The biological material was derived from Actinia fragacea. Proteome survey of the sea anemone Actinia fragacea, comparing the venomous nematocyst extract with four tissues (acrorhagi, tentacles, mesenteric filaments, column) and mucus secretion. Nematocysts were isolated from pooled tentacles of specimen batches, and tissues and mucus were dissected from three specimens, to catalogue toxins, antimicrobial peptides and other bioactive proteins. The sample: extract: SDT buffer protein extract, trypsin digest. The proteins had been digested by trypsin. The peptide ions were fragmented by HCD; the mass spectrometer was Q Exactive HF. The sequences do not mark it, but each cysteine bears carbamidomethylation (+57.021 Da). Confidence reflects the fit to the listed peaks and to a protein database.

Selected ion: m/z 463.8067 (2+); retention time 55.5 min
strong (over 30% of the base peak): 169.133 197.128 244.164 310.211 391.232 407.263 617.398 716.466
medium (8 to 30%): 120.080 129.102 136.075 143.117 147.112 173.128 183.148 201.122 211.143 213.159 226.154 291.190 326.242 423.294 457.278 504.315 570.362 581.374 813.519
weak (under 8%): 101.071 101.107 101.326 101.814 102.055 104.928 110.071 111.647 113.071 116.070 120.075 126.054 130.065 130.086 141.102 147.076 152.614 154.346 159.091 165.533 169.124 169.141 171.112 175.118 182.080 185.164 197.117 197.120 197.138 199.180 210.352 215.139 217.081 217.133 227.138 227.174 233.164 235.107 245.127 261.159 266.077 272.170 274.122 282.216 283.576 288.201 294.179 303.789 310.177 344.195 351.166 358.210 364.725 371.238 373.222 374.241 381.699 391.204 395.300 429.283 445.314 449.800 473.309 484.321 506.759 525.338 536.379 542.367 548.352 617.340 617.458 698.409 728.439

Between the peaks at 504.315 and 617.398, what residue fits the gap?
The interval measures 113.083 and matches leucine or isoleucine (L/I), residue mass 113.084.

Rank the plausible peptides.
* IPVIIFPK (99%)

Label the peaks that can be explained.
101.11 [Imm-K], 120.08 [Imm-F], 129.10 [y1-H2O], 130.09 [y1-NH3], 147.11 [y1], 169.13 [internal PV-CO], 183.15 [a2], 185.16 [internal VI-CO], 197.13 [internal PV], 199.18 [internal II-CO], 211.14 [b2], 213.16 [internal VI], 217.13 [internal FP-CO], 226.15 [y2-H2O], 227.14 [y2-NH3], 227.17 [internal II], 233.16 [internal IF-CO], 244.16 [y2], 245.13 [internal FP], 261.16 [internal IF], 282.22 [a3], 310.21 [b3], 326.24 [internal VII], 358.21 [internal IFP], 373.22 [y3-H2O], 374.24 [internal IIF], 391.23 [y3], 395.30 [a4], 407.26 [y7++], 423.29 [b4], 473.31 [internal VIIF], 504.32 [y4], 536.38 [b5], 570.36 [internal PVIIF], 617.40 [y5], 716.47 [y6], 813.52 [y7]

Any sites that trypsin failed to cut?
No missed sites.